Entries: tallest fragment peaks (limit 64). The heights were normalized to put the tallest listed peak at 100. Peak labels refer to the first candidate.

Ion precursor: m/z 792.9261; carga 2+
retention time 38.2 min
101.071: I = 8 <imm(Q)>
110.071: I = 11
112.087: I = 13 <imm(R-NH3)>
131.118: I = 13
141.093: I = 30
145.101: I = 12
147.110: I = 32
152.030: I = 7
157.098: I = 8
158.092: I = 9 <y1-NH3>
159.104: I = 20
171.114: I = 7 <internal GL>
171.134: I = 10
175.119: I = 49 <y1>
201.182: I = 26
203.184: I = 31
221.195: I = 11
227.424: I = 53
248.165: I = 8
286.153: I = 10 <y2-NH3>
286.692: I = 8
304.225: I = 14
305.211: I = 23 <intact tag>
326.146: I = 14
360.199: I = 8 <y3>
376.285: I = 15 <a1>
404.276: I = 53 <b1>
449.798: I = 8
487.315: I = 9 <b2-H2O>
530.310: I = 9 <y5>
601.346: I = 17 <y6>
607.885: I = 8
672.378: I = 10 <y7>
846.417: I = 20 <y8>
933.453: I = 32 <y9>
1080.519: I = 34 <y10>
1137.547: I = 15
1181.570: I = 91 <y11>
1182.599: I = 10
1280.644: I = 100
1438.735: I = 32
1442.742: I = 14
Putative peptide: [iTRAQ8plex]-VTFSC[Propionamide]AAGLGQR (90%)
Formula: C61[13C]7H113N20[15N]O20S; Explained intensity: 46%; Cleavages seen: 9 of 11; Protein match: Dynactin subunit 1 (DCTN1, A0A8C2REF9); Residues: 1251-1262; Precursor neutral mass: 1583.838 Da

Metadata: Taxon: Capra hircus. Experimental condition: strain: Anhui white goat; material: ovary; itraq mix: prepubertal and pubertal ovaries. Digest: trypsin. MS used: Q Exactive HF.